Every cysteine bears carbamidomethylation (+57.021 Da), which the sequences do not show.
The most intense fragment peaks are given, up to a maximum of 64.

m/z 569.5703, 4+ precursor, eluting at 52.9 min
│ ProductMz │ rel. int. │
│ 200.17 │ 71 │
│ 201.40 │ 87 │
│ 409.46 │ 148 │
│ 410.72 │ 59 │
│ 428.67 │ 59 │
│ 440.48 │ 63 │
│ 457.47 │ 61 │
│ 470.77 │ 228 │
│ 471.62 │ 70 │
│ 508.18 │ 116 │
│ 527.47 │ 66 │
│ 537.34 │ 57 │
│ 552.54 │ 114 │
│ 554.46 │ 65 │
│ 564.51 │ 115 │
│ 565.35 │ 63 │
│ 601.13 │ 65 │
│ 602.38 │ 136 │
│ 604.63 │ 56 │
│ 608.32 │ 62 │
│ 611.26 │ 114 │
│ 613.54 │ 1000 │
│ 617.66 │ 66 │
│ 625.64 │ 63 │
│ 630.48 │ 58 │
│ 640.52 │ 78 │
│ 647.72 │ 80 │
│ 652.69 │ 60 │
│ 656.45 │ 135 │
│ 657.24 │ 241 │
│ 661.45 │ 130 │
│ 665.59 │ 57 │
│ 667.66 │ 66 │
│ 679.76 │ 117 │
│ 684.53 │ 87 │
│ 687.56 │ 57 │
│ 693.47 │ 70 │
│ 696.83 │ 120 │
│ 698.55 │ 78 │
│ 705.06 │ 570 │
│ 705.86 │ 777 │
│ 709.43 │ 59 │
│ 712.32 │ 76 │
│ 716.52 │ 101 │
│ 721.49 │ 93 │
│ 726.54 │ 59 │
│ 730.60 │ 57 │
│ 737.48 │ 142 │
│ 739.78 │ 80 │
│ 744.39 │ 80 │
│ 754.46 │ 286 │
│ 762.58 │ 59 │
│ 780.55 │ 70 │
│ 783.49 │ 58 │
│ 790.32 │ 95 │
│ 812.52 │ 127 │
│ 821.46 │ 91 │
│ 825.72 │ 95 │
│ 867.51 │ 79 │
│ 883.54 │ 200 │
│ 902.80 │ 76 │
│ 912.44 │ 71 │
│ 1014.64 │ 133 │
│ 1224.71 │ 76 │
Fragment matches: 457.47 y(4) | 698.55 y(6) +LK | 883.54 y(8) +GQ | 1014.64 y(9) +M | 564.51 y(10)(2+) +L | 1224.71 y(11) +P | 656.45 y(12)(2+) +S | 705.06 y(13)(2+) +P | 790.32 y(15)(2+) +GI | 825.72 y(16)(2+) +A | 721.49 y(21)(3+) | 754.46 b(8) | 867.51 b(9) +I | 696.83 b(14)(2+) | 608.32 b(6)-H2O | 737.48 b(8)-NH3 | 716.52 b(15)-H2O(2+) | 780.55 b(16)-H2O(2+) | 200.17 a(2)
Suggested sequence: NIAEPTAGIPSPLMGQLKKGPR
Posterior probability: 99%
Alternatives: nothing close
Chemical formula: C100H171N29O29S; Cleavages seen: 12 of 21; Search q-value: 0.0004; Precursor neutral mass: 2274.252 Da

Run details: The sample under study is from Pogona vitticeps. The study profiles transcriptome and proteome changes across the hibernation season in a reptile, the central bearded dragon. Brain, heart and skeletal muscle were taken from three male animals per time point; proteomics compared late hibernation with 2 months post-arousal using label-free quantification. The peptides come from proteins digested with trypsin. Instrument of acquisition: Orbitrap Fusion Lumos. Fragment masses are of low resolution, good to about 0.5 m/z.